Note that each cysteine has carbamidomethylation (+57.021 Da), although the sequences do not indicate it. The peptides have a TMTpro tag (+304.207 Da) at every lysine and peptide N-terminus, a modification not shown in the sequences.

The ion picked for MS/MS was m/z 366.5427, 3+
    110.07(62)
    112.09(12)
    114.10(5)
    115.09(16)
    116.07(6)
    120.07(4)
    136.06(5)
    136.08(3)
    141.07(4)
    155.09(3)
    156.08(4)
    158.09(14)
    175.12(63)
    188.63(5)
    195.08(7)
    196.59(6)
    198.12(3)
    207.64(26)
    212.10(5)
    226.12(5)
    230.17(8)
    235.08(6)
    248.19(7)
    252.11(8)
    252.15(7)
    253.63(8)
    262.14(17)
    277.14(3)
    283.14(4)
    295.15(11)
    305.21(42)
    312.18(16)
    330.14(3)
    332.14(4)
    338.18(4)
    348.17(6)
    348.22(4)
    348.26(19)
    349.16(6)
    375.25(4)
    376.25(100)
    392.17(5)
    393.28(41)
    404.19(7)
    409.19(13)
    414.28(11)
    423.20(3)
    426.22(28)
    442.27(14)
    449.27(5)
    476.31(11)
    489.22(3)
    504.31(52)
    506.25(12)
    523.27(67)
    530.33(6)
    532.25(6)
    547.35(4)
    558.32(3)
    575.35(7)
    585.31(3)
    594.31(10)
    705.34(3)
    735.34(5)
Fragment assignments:
y1 175.12
y2 312.18
y3 426.22
y4 523.27
y4++ 262.14
y5 594.31
b1 376.25
b2 504.31
b3 575.35
y1-NH3 158.09
y2-NH3 295.15
y3-NH3 409.19
y4-NH3 506.25
y4-NH3++ 253.63
y6-NH3 705.34
b3-NH3 558.32
a1 348.26
a2 476.31
a3 547.35
int(PN) 212.10
int(NH) 252.11
int(APN) 283.14
int(PNH) 349.16
imm. H 110.07
imm. R-NH3 112.09
tag ion 305.21
Possible peptides:
* AQAPNHR 99%
Formula: C40[13C]7H77N15[15N]2O13 | Theoretical neutral mass: 1096.6062 Da | Mass error: +0.0 ppm | Intensity explained: 69% | From protein: GRB10-interacting GYF protein 1 (GIGYF1, O75420) | Protein's organism: Homo sapiens | Measured neutral mass: 1096.606 Da | Stretches of unproven order: none

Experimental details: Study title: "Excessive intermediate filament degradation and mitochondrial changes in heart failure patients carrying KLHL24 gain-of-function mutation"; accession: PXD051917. This one is from Homo sapiens. Proteins were proteolysed with trypsin. Instrument used: Orbitrap Exploris 480. Fragmentation used: HCD.